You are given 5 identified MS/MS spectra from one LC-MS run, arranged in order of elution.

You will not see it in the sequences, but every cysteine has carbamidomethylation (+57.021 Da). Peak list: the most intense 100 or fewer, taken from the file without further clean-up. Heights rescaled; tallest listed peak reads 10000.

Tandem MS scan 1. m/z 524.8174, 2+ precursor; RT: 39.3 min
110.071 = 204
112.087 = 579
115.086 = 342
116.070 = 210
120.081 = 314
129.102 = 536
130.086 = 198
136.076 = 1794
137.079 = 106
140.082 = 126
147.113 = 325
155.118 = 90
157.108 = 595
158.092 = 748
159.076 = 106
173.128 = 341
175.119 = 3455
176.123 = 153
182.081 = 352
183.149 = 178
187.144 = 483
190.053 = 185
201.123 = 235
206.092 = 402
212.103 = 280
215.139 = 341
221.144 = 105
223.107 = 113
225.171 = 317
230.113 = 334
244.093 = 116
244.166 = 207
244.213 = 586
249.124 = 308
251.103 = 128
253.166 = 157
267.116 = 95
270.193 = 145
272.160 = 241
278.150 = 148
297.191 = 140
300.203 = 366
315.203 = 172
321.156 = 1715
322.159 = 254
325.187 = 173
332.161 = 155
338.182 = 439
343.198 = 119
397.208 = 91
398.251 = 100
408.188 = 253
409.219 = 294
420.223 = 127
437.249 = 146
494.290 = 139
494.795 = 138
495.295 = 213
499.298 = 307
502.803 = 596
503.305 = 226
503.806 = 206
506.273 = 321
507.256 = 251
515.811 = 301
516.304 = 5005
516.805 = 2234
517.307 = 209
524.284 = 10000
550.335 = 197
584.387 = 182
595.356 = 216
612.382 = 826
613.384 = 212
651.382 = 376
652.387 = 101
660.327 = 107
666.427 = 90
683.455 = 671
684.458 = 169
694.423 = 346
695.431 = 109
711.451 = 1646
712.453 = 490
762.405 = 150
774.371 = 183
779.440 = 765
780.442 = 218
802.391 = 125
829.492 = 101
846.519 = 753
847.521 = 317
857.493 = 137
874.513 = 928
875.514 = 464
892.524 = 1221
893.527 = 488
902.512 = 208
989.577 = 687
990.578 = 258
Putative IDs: {"RLQTLVYR": "secure, 99%"}
PTMs: none
Chemical formula: C47H81N15O12
Explained intensity: 59%
Identified fragments: 112.087 R-NH3 immonium, 136.076 Y immonium, 137.079 Y immonium iso1, 157.108 y1-H2O+, 158.092 y1-NH3+, 175.119 y1+, 176.123 y1+ iso1, 187.144 int TL-CO, 212.103 int QT-H2O, 215.139 int TL, 230.113 int QT, 253.166 b2-NH3+, 270.193 b2+, 321.156 y2-NH3+, 322.159 y2-NH3+ iso1, 325.187 int LQT-H2O, 338.182 y2+, 343.198 int LQT, 398.251 b3+, 420.223 y3-NH3+, 437.249 y3+, 499.298 b4+, 515.811 parent-H2O++, 516.304 parent-NH3++, 516.805 parent-NH3++ iso1, 517.307 parent-NH3++ iso2, 550.335 y4+, 584.387 a5+, 595.356 b5-NH3+, 612.382 b5+, 613.384 b5+ iso1, 651.382 y5+, 652.387 y5+ iso1, 683.455 a6+, 684.458 a6+ iso1, 694.423 b6-NH3+, 695.431 b6-NH3+ iso1, 711.451 b6+, 712.453 b6+ iso1, 779.440 y6+, 780.442 y6+ iso1, 846.519 a7+, 847.521 a7+ iso1, 857.493 b7-NH3+, 874.513 b7+, 875.514 b7+ iso1, 892.524 y7+, 893.527 y7+ iso1

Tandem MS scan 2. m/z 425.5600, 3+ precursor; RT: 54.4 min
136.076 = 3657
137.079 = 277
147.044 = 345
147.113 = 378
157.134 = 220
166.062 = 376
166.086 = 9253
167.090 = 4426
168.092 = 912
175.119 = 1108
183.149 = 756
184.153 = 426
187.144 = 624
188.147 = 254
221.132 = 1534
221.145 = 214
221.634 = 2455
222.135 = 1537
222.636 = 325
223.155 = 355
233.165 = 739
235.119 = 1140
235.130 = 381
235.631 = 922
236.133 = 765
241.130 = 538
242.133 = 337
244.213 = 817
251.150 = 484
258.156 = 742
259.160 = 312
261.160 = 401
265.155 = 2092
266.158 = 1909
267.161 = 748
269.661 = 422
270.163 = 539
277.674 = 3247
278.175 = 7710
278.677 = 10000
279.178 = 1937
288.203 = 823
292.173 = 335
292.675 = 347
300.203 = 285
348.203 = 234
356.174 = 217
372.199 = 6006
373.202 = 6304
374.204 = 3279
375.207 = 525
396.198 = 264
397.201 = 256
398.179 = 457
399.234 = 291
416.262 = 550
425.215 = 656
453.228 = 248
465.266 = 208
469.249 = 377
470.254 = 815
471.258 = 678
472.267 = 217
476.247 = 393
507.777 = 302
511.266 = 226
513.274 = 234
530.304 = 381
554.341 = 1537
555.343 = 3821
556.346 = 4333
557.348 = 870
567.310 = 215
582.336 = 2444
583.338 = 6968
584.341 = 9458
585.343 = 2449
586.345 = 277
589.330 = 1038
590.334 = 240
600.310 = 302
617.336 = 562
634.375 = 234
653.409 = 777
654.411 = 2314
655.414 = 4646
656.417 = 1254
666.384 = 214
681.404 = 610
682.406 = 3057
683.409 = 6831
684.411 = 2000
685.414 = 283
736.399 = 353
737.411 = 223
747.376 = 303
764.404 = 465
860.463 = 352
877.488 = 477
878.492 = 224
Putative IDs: {"YPHLFSNQLR": "probable, 90%"}
PTMs: none
Chemical formula: C59H87N17O15
Explained intensity: 7%
Identified fragments: 136.076 Y immonium, 137.079 Y immonium iso1, 175.119 y1+, 288.203 y2+, 398.179 b3+, 399.234 y3-NH3+, 416.262 y3+, 507.777 y8++, 511.266 b4+, 513.274 y4-NH3+, 530.304 y4+, 600.310 y5-NH3+, 617.336 y5+, 747.376 y6-NH3+, 764.404 y6+, 860.463 y7-NH3+, 877.488 y7+, 878.492 y7+ iso1

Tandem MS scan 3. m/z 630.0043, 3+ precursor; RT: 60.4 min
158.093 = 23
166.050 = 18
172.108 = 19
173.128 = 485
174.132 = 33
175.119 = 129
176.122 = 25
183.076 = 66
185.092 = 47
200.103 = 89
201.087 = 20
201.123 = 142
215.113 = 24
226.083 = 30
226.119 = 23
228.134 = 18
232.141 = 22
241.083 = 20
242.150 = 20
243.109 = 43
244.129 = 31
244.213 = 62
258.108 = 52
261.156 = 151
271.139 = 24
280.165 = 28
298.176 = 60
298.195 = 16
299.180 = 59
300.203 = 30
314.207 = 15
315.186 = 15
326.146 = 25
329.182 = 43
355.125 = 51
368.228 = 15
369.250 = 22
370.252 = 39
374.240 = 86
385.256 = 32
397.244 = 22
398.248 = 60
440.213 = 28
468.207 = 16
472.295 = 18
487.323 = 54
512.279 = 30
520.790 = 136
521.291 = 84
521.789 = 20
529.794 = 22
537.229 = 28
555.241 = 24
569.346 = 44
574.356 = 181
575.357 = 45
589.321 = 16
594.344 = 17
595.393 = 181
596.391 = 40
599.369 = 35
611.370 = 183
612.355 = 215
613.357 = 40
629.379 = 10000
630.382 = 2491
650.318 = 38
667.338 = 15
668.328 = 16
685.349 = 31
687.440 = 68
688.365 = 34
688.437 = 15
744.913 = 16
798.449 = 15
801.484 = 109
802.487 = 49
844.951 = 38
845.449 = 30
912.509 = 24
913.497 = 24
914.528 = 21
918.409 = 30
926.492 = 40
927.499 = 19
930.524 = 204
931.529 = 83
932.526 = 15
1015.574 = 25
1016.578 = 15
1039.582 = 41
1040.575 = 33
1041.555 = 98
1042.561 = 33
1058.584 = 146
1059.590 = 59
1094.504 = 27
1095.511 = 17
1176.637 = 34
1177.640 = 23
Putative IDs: {"AQAELAQHIESDPLPLR": "secure, 99%"}
PTMs: none
Chemical formula: C82H134N24O27
Explained intensity: 5%
Identified fragments: 158.093 y1-NH3+, 172.108 a2+, 175.119 y1+, 176.122 y1+ iso1, 183.076 b2-NH3+, 200.103 b2+, 271.139 b3+, 368.228 y3-NH3+, 385.256 y3+, 595.393 y5+, 596.391 y5+ iso1, 688.365 y12++, 744.913 y13++, 844.951 y15++, 845.449 y15++ iso1, 926.492 y8+, 927.499 y8+ iso1, 1039.582 y9+, 1176.637 y10+, 1177.640 y10+ iso1

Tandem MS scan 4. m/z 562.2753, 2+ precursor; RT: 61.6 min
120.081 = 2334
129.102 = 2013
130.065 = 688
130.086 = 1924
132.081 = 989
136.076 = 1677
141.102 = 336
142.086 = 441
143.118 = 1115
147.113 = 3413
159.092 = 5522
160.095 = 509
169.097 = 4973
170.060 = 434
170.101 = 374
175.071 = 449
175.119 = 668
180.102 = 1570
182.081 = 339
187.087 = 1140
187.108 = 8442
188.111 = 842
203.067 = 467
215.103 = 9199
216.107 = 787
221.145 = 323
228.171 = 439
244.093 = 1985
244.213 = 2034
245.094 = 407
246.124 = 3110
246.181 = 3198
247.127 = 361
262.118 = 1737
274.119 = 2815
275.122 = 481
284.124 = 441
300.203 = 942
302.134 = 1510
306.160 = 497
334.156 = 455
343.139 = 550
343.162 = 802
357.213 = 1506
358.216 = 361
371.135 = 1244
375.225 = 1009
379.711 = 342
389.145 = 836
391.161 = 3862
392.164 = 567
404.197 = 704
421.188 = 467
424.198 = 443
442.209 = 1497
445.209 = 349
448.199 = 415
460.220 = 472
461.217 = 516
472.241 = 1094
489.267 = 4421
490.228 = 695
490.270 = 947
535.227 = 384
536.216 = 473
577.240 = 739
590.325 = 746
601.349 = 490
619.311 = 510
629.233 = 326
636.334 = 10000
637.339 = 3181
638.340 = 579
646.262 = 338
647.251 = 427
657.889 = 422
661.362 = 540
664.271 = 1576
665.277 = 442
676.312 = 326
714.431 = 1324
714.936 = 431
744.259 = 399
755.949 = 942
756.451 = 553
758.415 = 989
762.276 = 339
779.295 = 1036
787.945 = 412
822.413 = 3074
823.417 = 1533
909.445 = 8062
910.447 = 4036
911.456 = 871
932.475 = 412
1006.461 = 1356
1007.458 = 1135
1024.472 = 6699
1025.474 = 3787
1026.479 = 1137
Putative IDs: {"VDSWFNEVK": "secure, 99%"}
PTMs: none
Chemical formula: C52H74N12O16
Explained intensity: 77%
Identified fragments: 120.081 F immonium, 129.102 y1-H2O+, 130.086 y1-NH3+, 147.113 y1+, 159.092 W immonium, 160.095 W immonium iso1, 175.071 int DS-CO, 187.108 a2+, 188.111 a2+ iso1, 203.067 int DS, 215.103 b2+, 216.107 b2+ iso1, 228.171 y2-H2O+, 244.093 int NE, 245.094 int NE iso1, 246.124 int SW-CO, 246.181 y2+, 247.127 int SW-CO iso1, 262.118 int FN, 274.119 int SW, 275.122 int SW iso1, 284.124 b3-H2O+, 302.134 b3+, 306.160 int WF-CO, 334.156 int WF, 343.162 int NEV, 357.213 y3-H2O+, 358.216 y3-H2O+ iso1, 371.135 int DSW-H2O, 375.225 y3+, 389.145 int DSW, 391.161 int FNE, 392.164 int FNE iso1, 421.188 int SWF, 448.199 int WFN, 472.241 y4-NH3+, 489.267 y4+, 490.228 int FNEV, 490.270 y4+ iso1, 535.227 int SWFN, 536.216 int DSWF, 577.240 int WFNE, 619.311 y5-NH3+, 636.334 y5+, 637.339 y5+ iso1, 638.340 y5+ iso2, 822.413 y6+, 823.417 y6+ iso1, 909.445 y7+, 910.447 y7+ iso1, 911.456 y7+ iso2, 1006.461 y8-H2O+, 1007.458 y8-H2O+ iso1, 1024.472 y8+, 1025.474 y8+ iso1, 1026.479 y8+ iso2

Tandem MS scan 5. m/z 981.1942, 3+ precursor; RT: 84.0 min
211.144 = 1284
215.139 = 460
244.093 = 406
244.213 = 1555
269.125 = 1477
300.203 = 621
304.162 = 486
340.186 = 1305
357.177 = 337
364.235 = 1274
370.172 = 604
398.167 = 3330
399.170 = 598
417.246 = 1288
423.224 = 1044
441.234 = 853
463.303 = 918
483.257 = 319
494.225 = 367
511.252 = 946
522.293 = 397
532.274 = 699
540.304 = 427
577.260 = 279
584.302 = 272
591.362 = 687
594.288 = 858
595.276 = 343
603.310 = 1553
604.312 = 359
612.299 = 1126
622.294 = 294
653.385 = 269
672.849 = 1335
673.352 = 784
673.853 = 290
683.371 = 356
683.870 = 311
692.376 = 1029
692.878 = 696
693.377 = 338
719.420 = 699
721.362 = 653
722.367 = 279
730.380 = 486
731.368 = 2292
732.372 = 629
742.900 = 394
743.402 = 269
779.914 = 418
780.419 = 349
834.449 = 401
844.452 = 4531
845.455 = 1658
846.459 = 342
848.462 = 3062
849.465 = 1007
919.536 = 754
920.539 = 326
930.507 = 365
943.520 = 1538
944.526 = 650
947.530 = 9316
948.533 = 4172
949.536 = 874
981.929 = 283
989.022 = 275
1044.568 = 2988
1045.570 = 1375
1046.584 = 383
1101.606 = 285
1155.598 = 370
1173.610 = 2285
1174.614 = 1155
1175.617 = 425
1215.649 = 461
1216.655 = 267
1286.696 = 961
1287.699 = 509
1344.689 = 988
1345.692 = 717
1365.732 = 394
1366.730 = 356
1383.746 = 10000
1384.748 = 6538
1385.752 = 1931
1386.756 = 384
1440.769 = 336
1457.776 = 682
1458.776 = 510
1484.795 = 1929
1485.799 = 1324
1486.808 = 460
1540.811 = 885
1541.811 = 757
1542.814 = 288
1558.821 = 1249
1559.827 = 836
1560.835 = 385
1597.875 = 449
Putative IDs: {"ILHVQQEVPGNELTPLETVLQADIER": "secure, 99%"}
PTMs: none
Chemical formula: C129H213N35O43
Explained intensity: 87%
Identified fragments: 211.144 int PL, 215.139 int LT, 244.093 int NE, 269.125 int PGN, 304.162 y2+, 340.186 int PLE, 357.177 int QEV, 364.235 b3+, 398.167 int PGNE, 399.170 int PGNE iso1, 417.246 y3+, 441.234 int ELTP, 463.303 b4+, 511.252 int PGNEL, 532.274 y4+, 540.304 int PLETV, 591.362 b5+, 603.310 y5+, 604.312 y5+ iso1, 612.299 int PGNELT, 653.385 int PLETVL, 672.849 b12++, 673.352 b12++ iso1, 673.853 b12++ iso2, 683.371 y12-H2O++, 683.870 y12-H2O++ iso1, 692.376 y12++, 692.878 y12++ iso1, 693.377 y12++ iso2, 719.420 b6+, 731.368 y6+, 732.372 y6+ iso1, 742.900 y13++, 743.402 y13++ iso1, 779.914 b14++, 780.419 b14++ iso1, 844.452 y7+, 845.455 y7+ iso1, 846.459 y7+ iso2, 848.462 b7+, 849.465 b7+ iso1, 919.536 a8+, 920.539 a8+ iso1, 930.507 b8-NH3+, 943.520 y8+, 944.526 y8+ iso1, 947.530 b8+, 948.533 b8+ iso1, 949.536 b8+ iso2, 989.022 y18-H2O++, 1101.606 b10+, 1155.598 y10-H2O+, 1173.610 y10+, 1174.614 y10+ iso1, 1175.617 y10+ iso2, 1215.649 b11+, 1216.655 b11+ iso1, 1286.696 y11+, 1287.699 y11+ iso1, 1344.689 b12+, 1345.692 b12+ iso1, 1365.732 y12-H2O+, 1366.730 y12-H2O+ iso1, 1383.746 y12+, 1384.748 y12+ iso1, 1385.752 y12+ iso2, 1386.756 y12+ iso3, 1457.776 b13+, 1458.776 b13+ iso1, 1484.795 y13+, 1485.799 y13+ iso1, 1486.808 y13+ iso2, 1540.811 b14-H2O+, 1541.811 b14-H2O+ iso1, 1542.814 b14-H2O+ iso2, 1558.821 b14+, 1559.827 b14+ iso1, 1560.835 b14+ iso2, 1597.875 y14+

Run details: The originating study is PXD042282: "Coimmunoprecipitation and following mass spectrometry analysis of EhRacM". The sample is from Entamoeba histolytica HM-1:IMSS. Sample conditions: strain: HM-1:IMSS; material: trophozoites; genotype: empty vector (pEhEx-HA mock); treatment: DSP crosslinking; medium: BIS medium; extract: anti-HA co-immunoprecipitation eluate. Proteins were subjected to digestion with trypsin. Instrument = Orbitrap Fusion Lumos.